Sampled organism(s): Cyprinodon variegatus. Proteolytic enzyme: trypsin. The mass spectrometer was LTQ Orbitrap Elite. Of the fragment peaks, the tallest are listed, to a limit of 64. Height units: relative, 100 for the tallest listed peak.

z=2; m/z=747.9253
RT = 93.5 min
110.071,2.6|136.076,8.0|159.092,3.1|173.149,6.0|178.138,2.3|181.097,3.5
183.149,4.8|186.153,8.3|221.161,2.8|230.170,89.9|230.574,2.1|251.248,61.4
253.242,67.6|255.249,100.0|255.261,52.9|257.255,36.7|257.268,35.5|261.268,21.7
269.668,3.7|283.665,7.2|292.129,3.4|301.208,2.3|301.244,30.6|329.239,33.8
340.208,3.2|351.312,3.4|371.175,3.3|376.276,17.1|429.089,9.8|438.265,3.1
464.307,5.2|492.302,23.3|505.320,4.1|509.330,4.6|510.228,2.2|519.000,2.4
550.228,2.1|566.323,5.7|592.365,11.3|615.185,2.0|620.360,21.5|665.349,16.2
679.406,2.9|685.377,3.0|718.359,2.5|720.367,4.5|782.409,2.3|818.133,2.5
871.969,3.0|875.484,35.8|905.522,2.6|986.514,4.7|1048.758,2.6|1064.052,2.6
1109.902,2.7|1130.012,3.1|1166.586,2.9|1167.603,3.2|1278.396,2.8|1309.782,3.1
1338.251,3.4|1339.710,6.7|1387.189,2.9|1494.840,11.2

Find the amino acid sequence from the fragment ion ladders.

The precursor ion (m/z 747.9253, charge 2+) has a neutral mass of 1493.836 Da.

y ions in order from the C-terminus, measured from water plus a proton (19.018):
y1 376.276: +357.258 = K(+229.16)
y2 505.320: +129.044 = E
y3 665.349: +160.029 = C(+57.02)
y5 875.484: +210.135 = a gap consistent with L/I + P
Last y ion to whole peptide (MH+): 619.36 = a gap, not read here

In the b series, reading runs from the N-terminus and begins at a proton (1.007):
b1 329.239: +328.232 = V with the terminal +229.16
b2 492.302: +163.063 = Y
b3 620.360: +128.058 = Q

These steps get as far as (tmt)-VYQ[210.135 Da]C(cam)EK(tmt), leaving the gaps open.

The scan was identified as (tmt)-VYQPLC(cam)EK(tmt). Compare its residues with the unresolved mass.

210.135 Da is PL, whose residues add up to 210.137.
Calculated mass 1493.832 Da; observed 1493.836 Da.

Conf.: 0.99
Fragment annotation: cleaved tag = 230.170 | y5 = 875.484 | b1 = 329.239 | a1 = 301.244 | b2 = 492.302 | b3 = 620.360 | y1 = 376.276 | y3 = 665.349 | a3 = 592.365 | parent = 1494.840 | Y immonium = 136.076 | a2 = 464.307 | y6-NH3 = 986.514 | y2 = 505.320 | PLC(cam) internal = 371.175